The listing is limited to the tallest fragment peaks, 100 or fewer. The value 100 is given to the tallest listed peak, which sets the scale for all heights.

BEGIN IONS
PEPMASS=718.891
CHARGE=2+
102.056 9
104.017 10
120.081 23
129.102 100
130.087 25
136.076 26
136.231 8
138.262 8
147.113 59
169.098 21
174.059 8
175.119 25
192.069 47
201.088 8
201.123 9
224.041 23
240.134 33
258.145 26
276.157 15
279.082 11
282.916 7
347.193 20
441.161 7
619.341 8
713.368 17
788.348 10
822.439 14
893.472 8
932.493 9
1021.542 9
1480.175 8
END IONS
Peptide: KSSLQAAFASVAEK
Confidence in the match: 90%
Competing matches: none close
Ion assignments: [(102.056, "immonium E"), (120.081, "immonium F"), (129.102, "y1-H2O"), (130.087, "y1-NH3"), (147.113, "y1"), (258.145, "y2-H2O"), (276.157, "y2"), (347.193, "y3"), (822.439, "y8"), (893.472, "y9"), (1021.542, "y10")]

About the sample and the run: Sample organism: Bacillus subtilis subsp. subtilis str. 168. Conditions of this sample: strain: 168. Protease for the digest: trypsin. Mass spectrometer: Q Exactive.